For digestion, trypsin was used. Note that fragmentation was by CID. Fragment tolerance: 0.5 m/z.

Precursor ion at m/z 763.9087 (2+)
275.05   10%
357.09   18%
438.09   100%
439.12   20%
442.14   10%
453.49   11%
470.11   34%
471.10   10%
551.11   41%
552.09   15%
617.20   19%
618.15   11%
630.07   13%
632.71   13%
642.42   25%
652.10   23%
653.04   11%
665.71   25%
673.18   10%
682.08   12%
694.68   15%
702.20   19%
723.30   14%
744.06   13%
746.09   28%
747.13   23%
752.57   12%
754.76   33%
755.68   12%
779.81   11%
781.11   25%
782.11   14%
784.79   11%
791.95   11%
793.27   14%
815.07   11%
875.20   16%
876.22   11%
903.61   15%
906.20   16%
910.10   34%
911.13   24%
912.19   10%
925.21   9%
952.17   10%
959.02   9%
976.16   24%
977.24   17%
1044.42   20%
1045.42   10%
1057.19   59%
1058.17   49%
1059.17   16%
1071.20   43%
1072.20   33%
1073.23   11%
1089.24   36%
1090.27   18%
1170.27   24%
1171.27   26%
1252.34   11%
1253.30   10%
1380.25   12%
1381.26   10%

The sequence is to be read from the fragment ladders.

The precursor sits at m/z 763.9087 with charge 2+, so the neutral mass is 1525.803 Da.

y ions in order from the C-terminus, measured from water plus a proton (19.018):
y2 275.05: +256.03 = tentatively K/Q + K/Q
y3 438.09: +163.04 = Y
y4 551.11: +113.02 = L/I
y5 652.10: +100.99 = T
y6 781.11: +129.01 = E
y7 910.10: +128.99 = E
y8 1057.19: +147.09 = F
y9 1170.27: +113.08 = L/I
Final y -> MH+: 356.54 = a gap, not read here

Reading the b ions from the N-terminus, with a proton (1.007) as the start:
b? 357.09: +356.08 = a gap, not read here
b? 470.11: +113.02 = L/I
b? 617.20: +147.09 = F
b? 746.09: +128.89 = E
b? 875.20: +129.11 = E
b? 976.16: +100.96 = T
b? 1089.24: +113.08 = L/I
b? 1252.34: +163.10 = Y
b? 1380.25: +127.91 = K/Q
Gap between the last b ion and the whole peptide (MH+, less water): 128.55 = K/Q

So far the sequence reads <356.08>LFEETLY(K/Q)(K/Q), with masses in place of the unread parts. Any L could be I.

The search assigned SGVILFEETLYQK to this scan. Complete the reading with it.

SGVI accounts for the 356.08 gap (calc. 356.206).
The peptide's calculated mass is 1525.803 Da.

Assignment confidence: 0.99
Peak annotations:
275.05	y2
438.09	y3
551.11	y4
652.10	y5
781.11	y6
910.10	y7
1057.19	y8
1170.27	y9
357.09	b4
470.11	b5
617.20	b6
746.09	b7
875.20	b8
976.16	b9
1089.24	b10
1252.34	b11
1380.25	b12
1071.20	b10-H2O
442.14	a5
754.76	precursor-H2O²⁺
439.12	y3 M+1
471.10	b5 M+1
552.09	y4 M+1
653.04	y5 M+1
782.11	y6 M+1
876.22	b8 M+1
911.13	y7 M+1
977.24	b9 M+1
1058.17	y8 M+1
1072.20	b10-H2O M+1
1090.27	b10 M+1
1253.30	b11 M+1
1381.26	b12 M+1